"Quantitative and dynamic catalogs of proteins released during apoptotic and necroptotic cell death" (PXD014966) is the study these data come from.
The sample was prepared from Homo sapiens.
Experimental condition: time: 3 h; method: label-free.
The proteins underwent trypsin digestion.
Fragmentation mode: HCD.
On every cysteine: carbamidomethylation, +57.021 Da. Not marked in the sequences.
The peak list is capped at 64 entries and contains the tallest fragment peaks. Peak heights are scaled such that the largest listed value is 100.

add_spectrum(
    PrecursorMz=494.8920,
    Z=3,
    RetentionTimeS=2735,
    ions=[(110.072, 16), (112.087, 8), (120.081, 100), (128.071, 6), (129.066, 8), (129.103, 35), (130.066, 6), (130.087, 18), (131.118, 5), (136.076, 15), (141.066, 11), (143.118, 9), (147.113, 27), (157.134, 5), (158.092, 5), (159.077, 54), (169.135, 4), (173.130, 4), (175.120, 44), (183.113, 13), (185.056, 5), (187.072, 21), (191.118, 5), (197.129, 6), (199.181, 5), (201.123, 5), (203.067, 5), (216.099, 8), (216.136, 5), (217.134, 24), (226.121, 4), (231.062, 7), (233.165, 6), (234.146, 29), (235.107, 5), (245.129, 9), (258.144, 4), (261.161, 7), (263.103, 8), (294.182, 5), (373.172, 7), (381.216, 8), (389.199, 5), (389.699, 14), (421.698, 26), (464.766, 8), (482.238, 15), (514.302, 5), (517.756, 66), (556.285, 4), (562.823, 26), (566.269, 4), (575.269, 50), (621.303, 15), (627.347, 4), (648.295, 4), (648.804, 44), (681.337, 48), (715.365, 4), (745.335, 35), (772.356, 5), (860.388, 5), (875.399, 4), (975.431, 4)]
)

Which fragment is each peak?
175.12 is y1; 621.30 is y5; 482.24 is y8²⁺; 517.76 is y9²⁺; 575.27 is y10²⁺; 648.80 is y11²⁺; 187.07 is b2; 158.09 is y1-NH3; 566.27 is y10-H2O²⁺; 159.08 is a2; 129.07 is AG internal; 235.11 is SF internal; 263.10 is FD internal; 112.09 is R-NH3 immonium; 120.08 is F immonium

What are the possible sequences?
DAFDAGERPSFDR
Probability correct: 99%

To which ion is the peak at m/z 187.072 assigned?
Identity of m/z 187.072: b2 - the first 2 residues (DA), charge 1+.

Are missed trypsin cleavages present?
No.

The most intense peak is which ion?
Assignment for m/z 120.081: F immonium, i.e. the immonium ion of phenylalanine.

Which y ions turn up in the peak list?
y1, y5, y8, y9, y10 and y11.